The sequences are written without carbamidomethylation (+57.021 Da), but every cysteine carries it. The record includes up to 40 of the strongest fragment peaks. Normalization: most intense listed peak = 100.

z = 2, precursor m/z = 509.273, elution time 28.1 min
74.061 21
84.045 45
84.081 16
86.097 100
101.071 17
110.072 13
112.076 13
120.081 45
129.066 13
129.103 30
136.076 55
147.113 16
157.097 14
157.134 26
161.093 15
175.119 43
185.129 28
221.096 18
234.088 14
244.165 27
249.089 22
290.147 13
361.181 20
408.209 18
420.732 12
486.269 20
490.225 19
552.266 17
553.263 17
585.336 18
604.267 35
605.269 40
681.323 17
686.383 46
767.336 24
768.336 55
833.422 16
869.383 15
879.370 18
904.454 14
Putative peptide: IAM(ox)TVNQPK
Estimated confidence: near certain, 99%
Calculated monoisotopic mass: 1016.5325 Da
Share of listed intensity explained: 45%
Bonds covered: 7 of 8
Neutral mass: 1016.531 Da
Peak labels: 147.113 (y1), 244.165 (y2), 486.269 (y4), 585.336 (y5), 686.383 (y6), 833.422 (y7), 904.454 (y8), 185.129 (b2), 129.103 (y1-H2O), 408.209 (y7-H2O^2+), 157.134 (a2), 74.061 (immonium T), 84.045 (immonium Q-NH3), 84.081 (immonium K-NH3), 86.097 (immonium L/I), 101.071 (immonium Q)
Probably mixed in: M(ox)TYNEADR, 2+, precursor 508.21. Ions: 175.119 (y1), 249.089 (b2), 290.147 (y2), 361.181 (y3), 490.225 (y4), 604.267 (y5), 767.336 (y6)

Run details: Organism of origin: Segatella baroniae B14. Recorded for this sample: strain: B14; material: cells; medium: M2-B. Proteins were subjected to digestion with trypsin. The spectra come from Q Exactive HF, and fragmentation was by HCD.